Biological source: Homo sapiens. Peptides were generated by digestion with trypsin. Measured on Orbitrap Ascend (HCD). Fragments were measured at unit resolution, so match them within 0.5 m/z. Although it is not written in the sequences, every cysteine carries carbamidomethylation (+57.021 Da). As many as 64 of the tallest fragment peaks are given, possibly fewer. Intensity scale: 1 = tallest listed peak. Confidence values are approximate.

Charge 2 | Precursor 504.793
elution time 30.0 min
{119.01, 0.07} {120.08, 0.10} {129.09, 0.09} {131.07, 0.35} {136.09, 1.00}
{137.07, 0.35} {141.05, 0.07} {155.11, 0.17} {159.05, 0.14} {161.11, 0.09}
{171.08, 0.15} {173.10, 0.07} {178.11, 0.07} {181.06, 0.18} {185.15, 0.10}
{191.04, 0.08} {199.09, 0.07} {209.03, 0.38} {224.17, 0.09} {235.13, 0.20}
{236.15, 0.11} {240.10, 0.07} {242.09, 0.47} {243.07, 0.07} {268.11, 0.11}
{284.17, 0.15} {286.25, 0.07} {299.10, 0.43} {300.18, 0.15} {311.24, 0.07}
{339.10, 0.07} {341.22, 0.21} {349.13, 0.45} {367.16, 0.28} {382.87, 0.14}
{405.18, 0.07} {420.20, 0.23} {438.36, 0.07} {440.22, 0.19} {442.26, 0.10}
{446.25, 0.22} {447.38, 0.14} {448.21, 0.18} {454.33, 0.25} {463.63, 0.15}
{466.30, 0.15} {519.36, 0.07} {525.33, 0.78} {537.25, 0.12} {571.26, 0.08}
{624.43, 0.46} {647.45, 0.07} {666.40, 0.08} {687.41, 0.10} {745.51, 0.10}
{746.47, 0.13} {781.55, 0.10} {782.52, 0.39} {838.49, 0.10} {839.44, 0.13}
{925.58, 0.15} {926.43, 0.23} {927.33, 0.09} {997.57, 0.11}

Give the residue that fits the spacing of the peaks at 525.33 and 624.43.
The gap is 99.10, which matches valine (V), residue mass 99.07.

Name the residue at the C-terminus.
K = lysine.

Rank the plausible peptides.
1) EPGTVALVSK[Label:13C(6)15N(2)] (99%)

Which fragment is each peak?
y1 155.11
a2 199.09
b2-18 209.03
y2-18 224.17
y2 242.09
b3 284.17
y3 341.22
b4-18 367.16
y9^2 440.22
y4 454.33
b5-18 466.30
y5 525.33
b6-18 537.25
y6 624.43
y8 782.52

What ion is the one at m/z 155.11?
m/z 155.11 is labelled y1, which refers to the last residue (K), charge 1+.

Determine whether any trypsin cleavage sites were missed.
Zero.

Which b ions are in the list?
b3.